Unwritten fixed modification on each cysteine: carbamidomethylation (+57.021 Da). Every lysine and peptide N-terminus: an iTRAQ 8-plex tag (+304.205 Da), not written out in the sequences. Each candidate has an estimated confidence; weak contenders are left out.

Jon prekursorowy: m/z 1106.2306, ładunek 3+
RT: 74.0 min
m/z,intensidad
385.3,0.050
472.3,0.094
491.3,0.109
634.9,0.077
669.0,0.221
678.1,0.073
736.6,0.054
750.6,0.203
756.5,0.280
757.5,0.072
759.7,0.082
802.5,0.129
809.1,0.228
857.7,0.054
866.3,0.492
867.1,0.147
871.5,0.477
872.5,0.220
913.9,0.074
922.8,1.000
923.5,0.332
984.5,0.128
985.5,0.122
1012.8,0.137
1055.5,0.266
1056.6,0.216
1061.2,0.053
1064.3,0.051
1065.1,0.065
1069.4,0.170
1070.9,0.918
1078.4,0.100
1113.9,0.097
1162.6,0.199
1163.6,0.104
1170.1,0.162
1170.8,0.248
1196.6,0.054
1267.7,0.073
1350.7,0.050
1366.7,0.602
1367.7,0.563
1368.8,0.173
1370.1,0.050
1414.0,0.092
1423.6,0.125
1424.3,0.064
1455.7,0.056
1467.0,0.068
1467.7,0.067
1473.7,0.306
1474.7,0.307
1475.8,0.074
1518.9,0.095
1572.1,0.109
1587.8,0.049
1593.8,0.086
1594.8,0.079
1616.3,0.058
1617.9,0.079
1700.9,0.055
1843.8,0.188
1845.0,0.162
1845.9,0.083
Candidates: not identified
Measured neutral mass: 3315.670 Da

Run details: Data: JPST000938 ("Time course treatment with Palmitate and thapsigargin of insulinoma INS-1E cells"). Organism: Rattus rattus. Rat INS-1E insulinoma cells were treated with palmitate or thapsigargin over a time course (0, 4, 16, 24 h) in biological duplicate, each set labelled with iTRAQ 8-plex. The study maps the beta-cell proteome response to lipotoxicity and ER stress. Digestion: trypsin. Instrument: LTQ Orbitrap Velos; fragmentation: CID. Fragment tolerance: 0.5 m/z.